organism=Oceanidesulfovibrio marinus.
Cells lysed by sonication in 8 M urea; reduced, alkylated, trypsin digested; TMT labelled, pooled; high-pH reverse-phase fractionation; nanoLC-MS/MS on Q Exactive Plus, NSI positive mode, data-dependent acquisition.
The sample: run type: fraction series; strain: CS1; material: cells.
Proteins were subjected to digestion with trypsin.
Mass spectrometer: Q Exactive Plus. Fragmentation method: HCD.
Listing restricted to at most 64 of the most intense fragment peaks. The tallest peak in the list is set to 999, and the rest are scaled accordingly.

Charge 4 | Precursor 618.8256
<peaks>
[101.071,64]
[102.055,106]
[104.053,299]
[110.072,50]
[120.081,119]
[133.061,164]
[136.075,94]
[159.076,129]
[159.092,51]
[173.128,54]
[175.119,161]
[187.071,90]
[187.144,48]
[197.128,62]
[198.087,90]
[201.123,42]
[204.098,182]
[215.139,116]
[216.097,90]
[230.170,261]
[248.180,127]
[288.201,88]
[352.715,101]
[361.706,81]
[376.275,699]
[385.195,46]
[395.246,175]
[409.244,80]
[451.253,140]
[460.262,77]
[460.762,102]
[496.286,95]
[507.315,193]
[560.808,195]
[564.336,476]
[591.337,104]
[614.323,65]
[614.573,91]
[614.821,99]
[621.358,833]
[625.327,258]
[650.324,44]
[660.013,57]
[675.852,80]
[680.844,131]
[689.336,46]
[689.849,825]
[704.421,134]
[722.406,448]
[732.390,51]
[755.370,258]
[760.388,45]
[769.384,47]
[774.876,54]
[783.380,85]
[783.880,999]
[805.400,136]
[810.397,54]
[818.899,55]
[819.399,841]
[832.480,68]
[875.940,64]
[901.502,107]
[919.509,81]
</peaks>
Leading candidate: (tmt)-SK(tmt)DMAEEEMGALTGGMK(tmt) 99%
Elemental formula: C95[13C]12H181N22[15N]3O34S3; Precursor mass error: +2.2 ppm; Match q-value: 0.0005; Protein match: Nucleoid-associated protein DQK91_10165 (DQK91_10165, A0A6P1ZI40); Residues: 82-98; Order not fixed by the main ion series: S1-D3
Fragment assignments:
102.06,immonium E
104.05,immonium M
159.08,internal TG
187.14,internal LT-CO
197.13,internal LT-H2O
198.09,internal TGG-H2O
215.14,internal LT
216.10,internal TGG
230.17,whole tag
361.71,y5^2+
376.28,y1
395.25,b3^2+
409.24,y6-H2O^2+
460.76,b4^2+
496.29,b5^2+
507.32,y2
560.81,b6^2+
564.34,y3
614.32,prec-H2O^4+
614.57,prec-H2O^4+ 13C
614.82,prec-H2O^4+ 13C2
621.36,y4
625.33,b7^2+
680.84,b8-H2O^2+
689.85,b8^2+
722.41,y5
755.37,b9^2+
774.88,b10-H2O^2+
783.88,b10^2+
810.40,b11-H2O^2+
819.40,b11^2+
875.94,b12^2+